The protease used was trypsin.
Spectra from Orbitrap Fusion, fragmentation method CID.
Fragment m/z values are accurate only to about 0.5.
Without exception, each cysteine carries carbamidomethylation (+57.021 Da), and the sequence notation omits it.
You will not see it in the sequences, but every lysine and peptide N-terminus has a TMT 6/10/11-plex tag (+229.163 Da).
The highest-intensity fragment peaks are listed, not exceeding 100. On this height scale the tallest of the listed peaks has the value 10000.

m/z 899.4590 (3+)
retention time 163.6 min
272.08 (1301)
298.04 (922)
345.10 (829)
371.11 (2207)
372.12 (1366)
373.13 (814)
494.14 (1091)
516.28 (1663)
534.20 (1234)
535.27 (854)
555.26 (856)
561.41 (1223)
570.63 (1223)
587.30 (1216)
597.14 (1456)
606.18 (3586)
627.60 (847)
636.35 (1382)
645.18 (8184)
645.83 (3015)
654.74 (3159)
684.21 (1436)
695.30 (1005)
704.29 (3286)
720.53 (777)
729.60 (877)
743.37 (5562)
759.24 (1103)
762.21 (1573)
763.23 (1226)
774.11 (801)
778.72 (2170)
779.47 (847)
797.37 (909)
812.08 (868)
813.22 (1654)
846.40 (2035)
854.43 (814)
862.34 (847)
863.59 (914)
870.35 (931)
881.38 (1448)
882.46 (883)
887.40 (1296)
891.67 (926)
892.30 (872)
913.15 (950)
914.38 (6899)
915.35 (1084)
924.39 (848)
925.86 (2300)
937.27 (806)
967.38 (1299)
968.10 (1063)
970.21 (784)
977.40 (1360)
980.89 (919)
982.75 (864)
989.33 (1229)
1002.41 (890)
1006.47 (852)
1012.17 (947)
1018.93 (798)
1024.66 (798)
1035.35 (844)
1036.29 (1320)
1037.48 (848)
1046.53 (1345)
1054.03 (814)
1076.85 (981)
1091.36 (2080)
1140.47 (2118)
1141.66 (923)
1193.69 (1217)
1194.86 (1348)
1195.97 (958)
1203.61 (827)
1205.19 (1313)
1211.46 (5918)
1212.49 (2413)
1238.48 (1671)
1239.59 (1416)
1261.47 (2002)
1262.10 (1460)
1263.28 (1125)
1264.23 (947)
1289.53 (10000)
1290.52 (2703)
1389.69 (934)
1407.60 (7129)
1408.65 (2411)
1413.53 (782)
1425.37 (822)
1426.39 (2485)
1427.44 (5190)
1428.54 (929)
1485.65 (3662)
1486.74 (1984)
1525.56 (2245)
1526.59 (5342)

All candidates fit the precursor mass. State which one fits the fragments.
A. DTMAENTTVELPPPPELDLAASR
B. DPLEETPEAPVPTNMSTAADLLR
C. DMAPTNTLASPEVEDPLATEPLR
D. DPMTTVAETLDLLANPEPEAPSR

Option: B; peptide: DPLEETPEAPVPTNMSTAADLLR. Ion matches (b and y): 5 for A, 22 for B, 5 for C and 6 for D.

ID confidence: confident
Peak labels: 345.10 = b1, 516.28 = y4, 555.26 = b3, 587.30 = y5, 606.18 = b9^2+, 645.18 = y12^2+, 654.74 = b10^2+, 684.21 = b4, 695.30 = y13^2+ or b11-H2O^2+, 704.29 = b11^2+, 743.37 = y14^2+, 759.24 = y7, 778.72 = y15^2+, 813.22 = b5, 846.40 = y8, 892.30 = y17^2+, 914.38 = b6, 915.35 = b6 isotope, 925.86 = b15^2+, 977.40 = y9, 1046.53 = b18-H2O^2+, 1091.36 = y10, 1140.47 = b8, 1141.66 = b8 isotope, 1205.19 = b21^2+, 1211.46 = b9, 1212.49 = b9 isotope, 1261.47 = b22^2+, 1289.53 = y12, 1407.60 = b11, 1408.65 = b11 isotope, 1485.65 = y14, 1486.74 = y14 isotope